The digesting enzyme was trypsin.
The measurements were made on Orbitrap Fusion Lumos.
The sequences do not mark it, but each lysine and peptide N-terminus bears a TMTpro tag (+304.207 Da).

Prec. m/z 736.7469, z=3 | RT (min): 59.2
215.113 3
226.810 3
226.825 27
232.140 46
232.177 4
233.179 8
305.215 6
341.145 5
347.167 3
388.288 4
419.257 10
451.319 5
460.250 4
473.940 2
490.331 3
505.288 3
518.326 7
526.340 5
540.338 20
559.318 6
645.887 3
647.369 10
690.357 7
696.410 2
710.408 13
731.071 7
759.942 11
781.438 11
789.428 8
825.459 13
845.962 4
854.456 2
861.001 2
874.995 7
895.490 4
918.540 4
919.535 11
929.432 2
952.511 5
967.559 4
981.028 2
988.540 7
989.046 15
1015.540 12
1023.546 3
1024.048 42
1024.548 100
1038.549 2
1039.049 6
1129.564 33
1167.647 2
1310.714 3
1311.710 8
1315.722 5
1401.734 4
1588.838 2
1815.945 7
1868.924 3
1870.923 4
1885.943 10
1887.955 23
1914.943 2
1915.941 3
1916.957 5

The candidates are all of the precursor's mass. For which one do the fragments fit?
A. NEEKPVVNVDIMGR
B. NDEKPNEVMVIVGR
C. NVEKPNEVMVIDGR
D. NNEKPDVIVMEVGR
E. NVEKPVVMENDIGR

The answer is C.

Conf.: 99%
Assignments: 215.113: y(2)-NH3, 232.140: y(2), 305.215: whole tag, 341.145: internal PNE, 347.167: y(3), 419.257: b(1), 460.250: y(4), 490.331: a(2), 518.326: b(2), 540.338: b(4)^2, 559.318: y(5), 645.887: b(6)^2, 647.369: b(3), 690.357: y(6), 710.408: b(7)^2, 731.071: prec-NH3^3, 759.942: b(8)^2, 781.438: y(11)^2, 789.428: y(7), 825.459: b(9)^2, 845.962: y(12)^2, 874.995: b(10)^2, 895.490: y(13)^2, 989.046: b(12)^2, 1129.564: y(10)